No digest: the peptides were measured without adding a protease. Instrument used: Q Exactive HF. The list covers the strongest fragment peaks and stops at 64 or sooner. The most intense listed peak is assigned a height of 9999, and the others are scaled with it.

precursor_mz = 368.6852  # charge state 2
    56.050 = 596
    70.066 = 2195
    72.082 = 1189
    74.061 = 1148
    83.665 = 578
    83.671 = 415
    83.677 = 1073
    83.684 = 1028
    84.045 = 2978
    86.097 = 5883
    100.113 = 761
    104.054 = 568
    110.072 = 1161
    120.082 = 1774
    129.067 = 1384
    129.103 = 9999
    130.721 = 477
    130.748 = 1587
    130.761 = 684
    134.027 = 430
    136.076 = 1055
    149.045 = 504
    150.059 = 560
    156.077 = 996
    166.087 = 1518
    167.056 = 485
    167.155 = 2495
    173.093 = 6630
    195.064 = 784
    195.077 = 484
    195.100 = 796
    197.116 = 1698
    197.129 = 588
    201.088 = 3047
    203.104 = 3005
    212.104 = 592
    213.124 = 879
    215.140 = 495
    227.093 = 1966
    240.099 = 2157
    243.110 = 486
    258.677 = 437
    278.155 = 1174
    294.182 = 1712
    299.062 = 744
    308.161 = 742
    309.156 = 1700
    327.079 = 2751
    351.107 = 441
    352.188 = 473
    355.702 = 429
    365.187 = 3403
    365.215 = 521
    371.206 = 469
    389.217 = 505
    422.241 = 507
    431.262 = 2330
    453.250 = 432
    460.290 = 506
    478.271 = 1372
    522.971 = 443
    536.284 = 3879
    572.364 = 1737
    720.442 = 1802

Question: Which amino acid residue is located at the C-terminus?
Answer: F (phenylalanine).

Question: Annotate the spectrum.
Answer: {"a_2": 173.09, "y_6": 536.28, "b_2": 201.09, "immonium E-H2O": 84.05, "b_3-H2O": 240.10, "immonium F": 120.08, "y_2": 294.18, "y_1": 166.09, "y_3": 365.22, "y_4": 422.24, "internal-GGGA": 243.11}

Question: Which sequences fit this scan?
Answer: AEGGGAKF - 99%

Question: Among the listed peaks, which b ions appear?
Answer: b2.

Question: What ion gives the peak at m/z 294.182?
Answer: You are looking at y_2 at m/z 294.182, which corresponds to the last 2 residues (KF), charge 1+.

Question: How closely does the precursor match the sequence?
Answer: That is an error of +0.9 ppm, since the calculated m/z is 368.6849.

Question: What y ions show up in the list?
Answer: y1, y2, y3, y4 and y6.